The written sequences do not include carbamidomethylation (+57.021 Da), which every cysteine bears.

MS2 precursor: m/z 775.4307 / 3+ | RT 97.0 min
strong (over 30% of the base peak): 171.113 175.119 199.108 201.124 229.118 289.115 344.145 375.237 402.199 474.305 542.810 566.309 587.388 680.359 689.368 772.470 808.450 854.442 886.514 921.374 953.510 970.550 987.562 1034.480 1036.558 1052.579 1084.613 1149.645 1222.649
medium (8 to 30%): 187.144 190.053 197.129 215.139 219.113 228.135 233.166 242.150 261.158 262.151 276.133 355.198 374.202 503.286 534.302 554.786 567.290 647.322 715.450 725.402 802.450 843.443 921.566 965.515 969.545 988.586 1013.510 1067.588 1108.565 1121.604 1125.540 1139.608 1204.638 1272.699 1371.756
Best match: VEDLLFHVVSTPTNGQLVLSR
How sure: secure, 99%
Could also be: none close
Precursor mass error: +7.2 ppm
Explained intensity: 56%
Backbone bonds with an ion: 16 of 20
Protein: Extracellular matrix organizing protein FRAS1 (FRAS1, Q86XX4)
Protein's organism: Homo sapiens
Order not fixed by the main ion series: V1-E2, L4-H7
What each peak is: 175.12 y1 +R | 262.15 y2 +S | 375.24 y3 +L | 474.31 y4 +V | 587.39 y5 +L | 715.45 y6 +Q | 772.47 y7 +G | 886.51 y8 +N | 987.56 y9 +T | 1084.61 y10 +P | 542.81 y10^2 | 1272.70 y12 +ST | 1371.76 y13 +V | 229.12 b2 +VE | 344.15 b3 +D | 854.44 b7 | 953.51 b8 +V | 1052.58 b9 +V | 1139.61 b10 +S | 969.55 y9-H2O | 1067.59 y10-NH3 | 534.30 y10-NH3^2 | 1121.60 b10-H2O | 1222.65 b11-H2O | 201.12 a2 | 171.11 internal TP-CO | 199.11 internal TP | 242.15 internal QL

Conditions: Organism of origin: Homo sapiens. Digestion of the proteins employed trypsin. The peptide ions were fragmented by HCD; the mass spectrometer was Q Exactive Plus.